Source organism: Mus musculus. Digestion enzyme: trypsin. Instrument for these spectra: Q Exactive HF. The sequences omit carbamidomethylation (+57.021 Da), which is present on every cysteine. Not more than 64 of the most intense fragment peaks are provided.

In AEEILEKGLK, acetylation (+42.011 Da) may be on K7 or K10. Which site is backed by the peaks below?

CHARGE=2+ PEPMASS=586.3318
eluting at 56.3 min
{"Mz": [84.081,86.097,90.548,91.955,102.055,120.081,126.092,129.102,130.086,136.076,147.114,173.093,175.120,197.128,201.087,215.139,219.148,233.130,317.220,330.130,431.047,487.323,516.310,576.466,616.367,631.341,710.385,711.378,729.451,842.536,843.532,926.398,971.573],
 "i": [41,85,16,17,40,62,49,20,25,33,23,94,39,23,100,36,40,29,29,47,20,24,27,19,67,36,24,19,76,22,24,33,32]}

The peptide is AEEILEK[+42.0106]GLK; the site is K7. On the basis of y1+ at 147.114 and y3+ at 317.220, the site that fits is K7, not K10.

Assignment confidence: 0.99
Annotated peaks: y1+ 147.114, y3+ 317.220, y4+ 487.323, y5+ 616.367, y6+ 729.451, y7+ 842.536, y8+ 971.573, b2+ 201.087, b3+ 330.130, y1-H2O+ 129.102, y1-NH3+ 130.086, a2+ 173.093, Imm-K-NH3 84.081, Imm-L/I 86.097, Imm-E 102.055, Imm-K(ac)-NH3 126.092